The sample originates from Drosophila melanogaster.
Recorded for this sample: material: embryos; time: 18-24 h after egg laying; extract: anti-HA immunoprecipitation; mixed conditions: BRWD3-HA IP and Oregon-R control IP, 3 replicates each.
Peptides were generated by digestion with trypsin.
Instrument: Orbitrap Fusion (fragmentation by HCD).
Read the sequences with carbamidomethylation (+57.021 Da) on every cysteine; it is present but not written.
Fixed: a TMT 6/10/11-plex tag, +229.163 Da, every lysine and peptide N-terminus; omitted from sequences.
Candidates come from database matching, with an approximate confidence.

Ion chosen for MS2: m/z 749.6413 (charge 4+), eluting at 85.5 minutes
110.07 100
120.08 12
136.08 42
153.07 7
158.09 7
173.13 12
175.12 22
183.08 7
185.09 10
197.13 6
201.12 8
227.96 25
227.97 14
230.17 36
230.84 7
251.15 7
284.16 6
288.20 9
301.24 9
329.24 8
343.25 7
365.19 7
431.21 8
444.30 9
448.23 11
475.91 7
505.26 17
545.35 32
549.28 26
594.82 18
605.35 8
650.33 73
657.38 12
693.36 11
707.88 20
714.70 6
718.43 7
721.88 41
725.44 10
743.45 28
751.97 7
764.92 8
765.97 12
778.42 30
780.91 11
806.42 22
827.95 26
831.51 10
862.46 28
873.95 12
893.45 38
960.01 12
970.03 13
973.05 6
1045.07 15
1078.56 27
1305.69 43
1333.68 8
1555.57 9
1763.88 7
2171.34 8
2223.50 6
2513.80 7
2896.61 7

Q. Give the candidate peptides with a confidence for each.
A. LTTPTYGDLNHLVSLTM[+15.9949]SGVTTCLR
Probability: 99%

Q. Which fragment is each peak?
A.
mz,ion
110.07,imm(H)
136.08,imm(Y)
158.09,y1-NH3
173.13,SL-CO internal
175.12,y1
201.12,SL internal
230.17,tag ion
251.15,HL internal
288.20,y2
343.25,b1
365.19,LNH internal
431.21,y3-NH3
444.30,b2
448.23,y3
545.35,b3
549.28,y4
650.33,y5
721.88,b11++
725.44,b5-H2O
743.45,b5
778.42,b12++
806.42,y7
827.95,b13++
862.46,b14-H2O++
893.45,y8
970.03,b16-NH3++
1078.56,b8
1305.69,b10

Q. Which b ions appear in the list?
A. b1, b2, b3, b5, b8, b10, b11, b12 and b13.